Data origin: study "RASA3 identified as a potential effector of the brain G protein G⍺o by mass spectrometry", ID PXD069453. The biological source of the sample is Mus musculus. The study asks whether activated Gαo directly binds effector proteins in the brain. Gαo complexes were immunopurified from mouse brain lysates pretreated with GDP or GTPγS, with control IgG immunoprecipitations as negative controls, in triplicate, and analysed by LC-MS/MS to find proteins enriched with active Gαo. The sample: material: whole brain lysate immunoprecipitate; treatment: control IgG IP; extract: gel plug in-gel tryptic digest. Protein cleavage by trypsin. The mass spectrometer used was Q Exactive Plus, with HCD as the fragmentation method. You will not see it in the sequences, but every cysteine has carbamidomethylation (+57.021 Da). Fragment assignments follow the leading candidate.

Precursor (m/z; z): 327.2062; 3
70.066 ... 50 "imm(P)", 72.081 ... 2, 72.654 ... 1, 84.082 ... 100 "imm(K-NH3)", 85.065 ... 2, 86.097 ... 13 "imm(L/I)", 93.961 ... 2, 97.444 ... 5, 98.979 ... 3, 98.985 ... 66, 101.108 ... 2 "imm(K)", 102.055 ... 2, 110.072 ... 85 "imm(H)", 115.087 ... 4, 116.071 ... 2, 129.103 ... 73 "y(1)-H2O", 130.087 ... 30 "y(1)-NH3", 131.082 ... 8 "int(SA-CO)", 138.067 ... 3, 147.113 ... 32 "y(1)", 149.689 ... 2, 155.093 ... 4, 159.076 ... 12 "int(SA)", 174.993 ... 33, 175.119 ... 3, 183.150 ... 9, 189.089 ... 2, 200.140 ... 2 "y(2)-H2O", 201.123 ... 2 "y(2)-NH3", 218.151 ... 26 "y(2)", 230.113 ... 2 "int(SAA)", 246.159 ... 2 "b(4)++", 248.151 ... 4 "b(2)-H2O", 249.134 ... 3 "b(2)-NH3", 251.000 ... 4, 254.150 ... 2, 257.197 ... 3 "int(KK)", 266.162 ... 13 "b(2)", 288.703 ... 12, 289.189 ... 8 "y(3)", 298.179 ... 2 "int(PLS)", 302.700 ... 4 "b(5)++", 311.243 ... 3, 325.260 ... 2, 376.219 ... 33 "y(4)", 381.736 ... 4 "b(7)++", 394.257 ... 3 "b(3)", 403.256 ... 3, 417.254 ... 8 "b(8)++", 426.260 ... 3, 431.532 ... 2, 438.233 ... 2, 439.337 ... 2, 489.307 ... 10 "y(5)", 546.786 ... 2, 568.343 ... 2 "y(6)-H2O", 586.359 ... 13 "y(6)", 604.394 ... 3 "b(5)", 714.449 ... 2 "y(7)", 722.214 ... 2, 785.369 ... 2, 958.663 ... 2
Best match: HKKPLSAAK (confident)
Chemical formula: C44H78N14O11; Calculated monoisotopic mass: 978.5974 Da; Precursor error: -0.7 ppm; Intensity explained: 75%; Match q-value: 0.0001; Source protein: Sorbin and SH3 domain-containing protein 1 (Sorbs1, Q62417); Species: Mus musculus; Observed mass: 978.597 Da; Order not fixed by the main ion series: H1-K2